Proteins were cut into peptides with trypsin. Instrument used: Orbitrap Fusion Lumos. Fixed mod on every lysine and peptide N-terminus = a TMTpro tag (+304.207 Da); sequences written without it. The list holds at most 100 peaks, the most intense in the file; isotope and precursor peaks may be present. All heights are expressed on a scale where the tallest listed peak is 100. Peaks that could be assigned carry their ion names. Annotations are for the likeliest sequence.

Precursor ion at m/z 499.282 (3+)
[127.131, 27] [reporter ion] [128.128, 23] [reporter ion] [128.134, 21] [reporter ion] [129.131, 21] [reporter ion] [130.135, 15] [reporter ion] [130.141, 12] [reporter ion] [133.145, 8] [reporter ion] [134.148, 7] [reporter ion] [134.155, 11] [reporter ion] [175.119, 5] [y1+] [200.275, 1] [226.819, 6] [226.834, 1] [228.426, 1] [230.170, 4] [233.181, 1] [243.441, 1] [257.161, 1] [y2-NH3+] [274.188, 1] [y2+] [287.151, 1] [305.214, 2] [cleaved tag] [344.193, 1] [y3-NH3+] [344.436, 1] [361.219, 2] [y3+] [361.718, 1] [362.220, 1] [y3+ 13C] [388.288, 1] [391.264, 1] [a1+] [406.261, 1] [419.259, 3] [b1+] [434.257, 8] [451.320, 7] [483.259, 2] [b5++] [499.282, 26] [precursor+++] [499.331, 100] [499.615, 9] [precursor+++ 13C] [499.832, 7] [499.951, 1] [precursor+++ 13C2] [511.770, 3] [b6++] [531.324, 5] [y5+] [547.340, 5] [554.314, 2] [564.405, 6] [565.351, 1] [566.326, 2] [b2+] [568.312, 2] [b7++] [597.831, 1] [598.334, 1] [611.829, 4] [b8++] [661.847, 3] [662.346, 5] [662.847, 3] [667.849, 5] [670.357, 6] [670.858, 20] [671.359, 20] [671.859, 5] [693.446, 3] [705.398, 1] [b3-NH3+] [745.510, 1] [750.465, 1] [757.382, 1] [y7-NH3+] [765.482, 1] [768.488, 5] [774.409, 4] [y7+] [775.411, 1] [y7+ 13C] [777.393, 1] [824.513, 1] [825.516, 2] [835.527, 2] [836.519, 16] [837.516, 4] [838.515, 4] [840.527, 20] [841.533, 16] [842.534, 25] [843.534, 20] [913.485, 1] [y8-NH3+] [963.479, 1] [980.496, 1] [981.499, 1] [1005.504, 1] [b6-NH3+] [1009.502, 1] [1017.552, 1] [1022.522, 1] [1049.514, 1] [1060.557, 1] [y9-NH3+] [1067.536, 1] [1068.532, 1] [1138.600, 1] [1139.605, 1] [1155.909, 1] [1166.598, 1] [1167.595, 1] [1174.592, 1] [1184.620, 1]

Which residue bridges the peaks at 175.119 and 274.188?
The difference is 99.069, which corresponds to valine (V), residue mass 99.068.

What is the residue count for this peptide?
It has 10 residues.

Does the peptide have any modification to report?
No modifications to list.

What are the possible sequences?
NFRNEGISVR - confident

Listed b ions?
b1, b2, b5, b6, b7 and b8.

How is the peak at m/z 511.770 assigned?
m/z 511.770 is identified as b6++, representing the first 6 residues (NFRNEG), charge 2+.

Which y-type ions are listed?
y1, y2, y3, y5 and y7.